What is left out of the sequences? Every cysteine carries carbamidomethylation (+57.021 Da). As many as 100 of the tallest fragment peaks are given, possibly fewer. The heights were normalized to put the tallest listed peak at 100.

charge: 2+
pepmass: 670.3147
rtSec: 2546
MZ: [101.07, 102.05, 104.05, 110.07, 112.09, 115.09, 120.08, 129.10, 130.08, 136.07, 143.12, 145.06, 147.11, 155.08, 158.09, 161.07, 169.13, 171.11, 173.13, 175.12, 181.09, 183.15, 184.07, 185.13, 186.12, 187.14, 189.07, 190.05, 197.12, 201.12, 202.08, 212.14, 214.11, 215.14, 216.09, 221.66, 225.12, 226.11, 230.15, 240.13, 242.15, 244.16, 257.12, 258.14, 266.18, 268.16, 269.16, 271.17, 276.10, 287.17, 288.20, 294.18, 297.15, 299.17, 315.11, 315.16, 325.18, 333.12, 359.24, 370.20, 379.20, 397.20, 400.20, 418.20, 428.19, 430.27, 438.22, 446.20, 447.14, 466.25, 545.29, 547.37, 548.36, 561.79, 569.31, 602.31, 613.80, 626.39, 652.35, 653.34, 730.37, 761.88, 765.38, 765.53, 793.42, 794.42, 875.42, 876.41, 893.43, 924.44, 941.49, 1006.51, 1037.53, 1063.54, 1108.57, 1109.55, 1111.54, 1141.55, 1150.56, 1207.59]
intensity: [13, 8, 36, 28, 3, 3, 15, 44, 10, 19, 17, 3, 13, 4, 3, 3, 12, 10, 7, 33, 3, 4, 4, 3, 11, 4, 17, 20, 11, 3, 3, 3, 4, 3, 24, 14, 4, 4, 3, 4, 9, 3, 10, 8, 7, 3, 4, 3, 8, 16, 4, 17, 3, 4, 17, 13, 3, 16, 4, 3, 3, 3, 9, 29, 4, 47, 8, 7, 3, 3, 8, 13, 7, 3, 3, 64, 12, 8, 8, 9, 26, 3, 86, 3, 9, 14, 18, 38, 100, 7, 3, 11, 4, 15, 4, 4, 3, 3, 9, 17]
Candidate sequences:
  MGSGIQYGDAALR via the M+1 peak (90%)
PTMs: none
Formula: C56H91N17O19S
Monoisotopic mass: 1337.6398 Da
Explained intensity: 59%
Cleavages seen: 12 of 12
From protein: Ras-related protein Rab-4A (RAB4A, P20338)
Residues: 188-200
Taxon: Homo sapiens
Measured neutral mass: 1338.615 Da (M+1 peak)
Explained peaks: Q immonium = 101.07 | M immonium = 104.05 | R-NH3 immonium = 112.09 | Y immonium = 136.07 | internal GI-CO = 143.12 | internal GS = 145.06 | y1-NH3 = 158.09 | a2 = 161.07 | internal GI = 171.11 | y1 = 175.12 | internal GSG-H2O = 184.07 | internal AL = 185.13 | b2 = 189.07 | internal GSG = 202.08 | internal SGI-H2O = 240.13 | internal IQ = 242.15 | internal SGI = 258.14 | y2-NH3 = 271.17 | b3 = 276.10 | y2 = 288.20 | internal GIQ = 299.17 | b4-H2O = 315.11 | internal GSGI = 315.16 | b4 = 333.12 | y3 = 359.24 | a5 = 418.20 | b5-H2O = 428.19 | y4 = 430.27 | y8-H2O++ = 438.22 | b5 = 446.20 | y5 = 545.29 | y6 = 602.31 | y7 = 765.38 | y8-H2O = 875.42 | y8-NH3 = 876.41 | y8 = 893.43 | y9 = 1006.51 | y10 = 1063.54 | y11 = 1150.56 | y12 = 1207.59

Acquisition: Biological source: Homo sapiens. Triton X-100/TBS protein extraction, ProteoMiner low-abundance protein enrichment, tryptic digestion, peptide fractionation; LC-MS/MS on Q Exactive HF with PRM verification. The sample: material: liver tissue; method: LC-MS/MS, Q Exactive HF. Protease: trypsin. MS2 fragmentation method: HCD.